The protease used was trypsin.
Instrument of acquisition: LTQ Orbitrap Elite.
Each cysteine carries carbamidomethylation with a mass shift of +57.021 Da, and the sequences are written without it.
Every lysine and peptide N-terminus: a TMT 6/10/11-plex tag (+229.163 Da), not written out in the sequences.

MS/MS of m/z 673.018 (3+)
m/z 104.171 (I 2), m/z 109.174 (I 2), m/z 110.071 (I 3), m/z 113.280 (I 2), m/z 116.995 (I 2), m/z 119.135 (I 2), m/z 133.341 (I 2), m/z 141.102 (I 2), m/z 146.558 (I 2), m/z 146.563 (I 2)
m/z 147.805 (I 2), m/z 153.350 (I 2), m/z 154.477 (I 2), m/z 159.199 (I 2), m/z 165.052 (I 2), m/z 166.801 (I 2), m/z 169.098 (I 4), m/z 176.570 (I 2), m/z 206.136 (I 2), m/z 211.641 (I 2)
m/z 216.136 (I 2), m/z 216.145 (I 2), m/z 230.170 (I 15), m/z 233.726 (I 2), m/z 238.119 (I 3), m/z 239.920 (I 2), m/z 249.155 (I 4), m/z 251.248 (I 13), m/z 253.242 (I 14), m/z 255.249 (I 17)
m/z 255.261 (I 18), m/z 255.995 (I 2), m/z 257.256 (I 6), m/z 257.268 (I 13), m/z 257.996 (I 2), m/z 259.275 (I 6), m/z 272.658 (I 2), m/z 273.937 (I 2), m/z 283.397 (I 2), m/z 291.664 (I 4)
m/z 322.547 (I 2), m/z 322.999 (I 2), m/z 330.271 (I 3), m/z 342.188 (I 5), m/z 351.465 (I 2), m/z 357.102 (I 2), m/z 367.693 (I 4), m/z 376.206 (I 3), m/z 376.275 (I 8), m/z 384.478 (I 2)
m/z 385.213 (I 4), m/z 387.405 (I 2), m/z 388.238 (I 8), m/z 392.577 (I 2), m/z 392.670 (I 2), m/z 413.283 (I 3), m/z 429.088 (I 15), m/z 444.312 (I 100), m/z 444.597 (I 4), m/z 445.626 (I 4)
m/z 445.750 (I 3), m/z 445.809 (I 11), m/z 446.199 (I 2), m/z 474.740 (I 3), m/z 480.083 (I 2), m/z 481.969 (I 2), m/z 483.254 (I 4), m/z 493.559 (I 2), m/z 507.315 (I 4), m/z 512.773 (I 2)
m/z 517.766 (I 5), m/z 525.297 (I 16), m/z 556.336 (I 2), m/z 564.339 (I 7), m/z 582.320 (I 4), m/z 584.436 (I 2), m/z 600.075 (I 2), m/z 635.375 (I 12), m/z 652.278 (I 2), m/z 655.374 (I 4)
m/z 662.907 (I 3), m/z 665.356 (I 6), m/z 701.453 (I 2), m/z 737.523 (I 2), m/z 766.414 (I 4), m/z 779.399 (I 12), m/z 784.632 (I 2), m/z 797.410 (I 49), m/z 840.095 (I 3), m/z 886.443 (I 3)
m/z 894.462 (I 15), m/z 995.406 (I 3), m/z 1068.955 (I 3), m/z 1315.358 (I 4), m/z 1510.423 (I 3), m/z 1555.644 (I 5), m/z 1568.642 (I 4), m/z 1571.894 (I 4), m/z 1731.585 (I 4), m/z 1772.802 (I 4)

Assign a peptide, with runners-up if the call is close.
SAHGTNPASAQMAGMK - high, 99%

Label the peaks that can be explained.
376.275 y1; 507.315 y2; 564.339 y3; 635.375 y4; 766.414 y5; 388.238 b2; 525.297 b3; 582.320 b4; 291.664 b4 2+; 342.188 b5 2+; 797.410 b6; 894.462 b7; 483.254 b8 2+; 665.356 b5-H2O; 779.399 b6-H2O; 474.740 b8-NH3 2+; 517.766 b9-H2O 2+; 110.071 imm H; 230.170 intact tag

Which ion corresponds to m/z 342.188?
The identity of the m/z 342.188 peak is b5 2+: the first 5 residues (SAHGT), charge 2+.

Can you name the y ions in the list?
y1, y2, y3, y4 and y5.